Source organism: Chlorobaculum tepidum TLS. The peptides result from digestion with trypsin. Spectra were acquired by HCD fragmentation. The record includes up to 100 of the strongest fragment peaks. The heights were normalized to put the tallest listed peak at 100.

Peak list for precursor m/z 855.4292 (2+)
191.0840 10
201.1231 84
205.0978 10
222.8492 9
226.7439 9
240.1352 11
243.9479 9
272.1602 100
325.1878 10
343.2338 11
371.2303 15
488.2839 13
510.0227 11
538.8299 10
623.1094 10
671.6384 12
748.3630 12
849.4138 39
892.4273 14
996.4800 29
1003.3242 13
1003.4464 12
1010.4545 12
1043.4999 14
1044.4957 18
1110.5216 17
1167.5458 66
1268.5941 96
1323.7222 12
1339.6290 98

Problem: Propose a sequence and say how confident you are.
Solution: SIAVATGNFTMEELAR
Confidence: secure

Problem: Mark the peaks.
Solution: 488.28 = y4 | 748.36 = y6 | 849.41 = y7 | 996.48 = y8 | 1110.52 = y9 | 1167.55 = y10 | 1268.59 = y11 | 1339.63 = y12 | 201.12 = b2 | 272.16 = b3 | 371.23 = b4 | 343.23 = a4

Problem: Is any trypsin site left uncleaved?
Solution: Zero missed sites.

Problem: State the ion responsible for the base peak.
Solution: m/z 272.1602 is due to b3, that is, the first 3 residues (SIA), charge 1+.

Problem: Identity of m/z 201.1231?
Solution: m/z 201.1231 is b2: the first 2 residues (SI), charge 1+.

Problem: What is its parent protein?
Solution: Hydrolase, haloacid dehalogenase-like family (CT1708, Q8KBS5), residues 192 to 207.